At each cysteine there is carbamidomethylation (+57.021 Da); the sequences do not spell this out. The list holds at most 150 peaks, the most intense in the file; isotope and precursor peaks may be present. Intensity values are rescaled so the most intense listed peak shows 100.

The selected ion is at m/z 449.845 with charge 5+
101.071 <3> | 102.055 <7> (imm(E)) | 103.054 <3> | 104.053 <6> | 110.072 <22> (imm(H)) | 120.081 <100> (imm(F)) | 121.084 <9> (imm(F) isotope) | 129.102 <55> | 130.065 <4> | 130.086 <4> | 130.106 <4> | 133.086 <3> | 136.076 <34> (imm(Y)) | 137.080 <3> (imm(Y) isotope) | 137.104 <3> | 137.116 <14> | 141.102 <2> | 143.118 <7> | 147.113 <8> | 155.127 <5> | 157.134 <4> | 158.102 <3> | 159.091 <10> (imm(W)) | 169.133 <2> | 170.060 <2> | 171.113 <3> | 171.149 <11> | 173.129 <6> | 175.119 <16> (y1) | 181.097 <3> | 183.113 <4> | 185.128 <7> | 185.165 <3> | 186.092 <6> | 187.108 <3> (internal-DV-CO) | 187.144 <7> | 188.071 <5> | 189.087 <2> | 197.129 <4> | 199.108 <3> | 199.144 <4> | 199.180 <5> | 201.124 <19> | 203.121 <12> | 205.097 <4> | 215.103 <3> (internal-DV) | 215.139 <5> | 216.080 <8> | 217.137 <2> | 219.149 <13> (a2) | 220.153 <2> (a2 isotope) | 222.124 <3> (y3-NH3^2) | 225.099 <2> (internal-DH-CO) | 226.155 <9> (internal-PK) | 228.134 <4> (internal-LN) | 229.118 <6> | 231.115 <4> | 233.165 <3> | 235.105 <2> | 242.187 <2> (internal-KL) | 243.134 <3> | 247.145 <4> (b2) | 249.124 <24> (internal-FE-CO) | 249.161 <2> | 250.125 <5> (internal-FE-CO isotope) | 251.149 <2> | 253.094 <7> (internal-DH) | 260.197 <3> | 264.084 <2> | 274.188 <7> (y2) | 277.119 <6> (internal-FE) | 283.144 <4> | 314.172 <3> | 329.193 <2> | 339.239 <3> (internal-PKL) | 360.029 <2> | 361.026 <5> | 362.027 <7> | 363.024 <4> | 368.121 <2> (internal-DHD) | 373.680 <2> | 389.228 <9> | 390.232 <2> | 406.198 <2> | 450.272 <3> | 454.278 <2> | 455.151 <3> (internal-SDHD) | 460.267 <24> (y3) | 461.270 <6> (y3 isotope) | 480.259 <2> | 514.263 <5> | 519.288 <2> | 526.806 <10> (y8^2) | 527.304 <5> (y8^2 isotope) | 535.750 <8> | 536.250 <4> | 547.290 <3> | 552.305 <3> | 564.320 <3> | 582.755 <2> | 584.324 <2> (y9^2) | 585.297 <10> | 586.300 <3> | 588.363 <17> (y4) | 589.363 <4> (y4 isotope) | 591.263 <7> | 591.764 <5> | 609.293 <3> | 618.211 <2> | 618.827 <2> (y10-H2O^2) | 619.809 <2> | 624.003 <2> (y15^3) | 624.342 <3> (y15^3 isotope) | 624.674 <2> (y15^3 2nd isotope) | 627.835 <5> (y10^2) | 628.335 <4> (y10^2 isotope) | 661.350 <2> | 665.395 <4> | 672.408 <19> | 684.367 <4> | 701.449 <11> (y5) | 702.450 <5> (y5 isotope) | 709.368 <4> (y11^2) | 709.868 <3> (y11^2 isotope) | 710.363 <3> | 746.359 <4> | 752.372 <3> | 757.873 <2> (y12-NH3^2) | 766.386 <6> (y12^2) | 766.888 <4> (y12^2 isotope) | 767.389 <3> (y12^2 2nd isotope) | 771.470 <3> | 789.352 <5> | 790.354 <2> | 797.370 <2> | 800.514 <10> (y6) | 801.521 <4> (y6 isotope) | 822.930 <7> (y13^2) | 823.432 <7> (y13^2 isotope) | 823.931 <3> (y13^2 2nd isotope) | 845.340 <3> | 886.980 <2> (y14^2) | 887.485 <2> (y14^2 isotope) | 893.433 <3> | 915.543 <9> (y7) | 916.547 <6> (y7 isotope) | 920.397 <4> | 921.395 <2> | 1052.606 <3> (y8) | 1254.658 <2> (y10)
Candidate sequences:
#1 VFEPKLNYSDHDVIKWVR | firm
PTMs: none
Monoisotopic mass: 2244.1691 Da
Taxon: Homo sapiens
Residues whose order the peaks leave open: V1-F2

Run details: Sample from Homo sapiens. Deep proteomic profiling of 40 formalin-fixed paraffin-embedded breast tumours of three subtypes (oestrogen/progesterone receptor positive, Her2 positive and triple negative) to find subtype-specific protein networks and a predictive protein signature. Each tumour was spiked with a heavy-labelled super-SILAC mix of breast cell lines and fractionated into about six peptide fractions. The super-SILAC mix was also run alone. Sample details: material: breast tumour tissue (FFPE) spiked with super-SILAC mix. Protease for the digest: trypsin. The fragmentation method was HCD.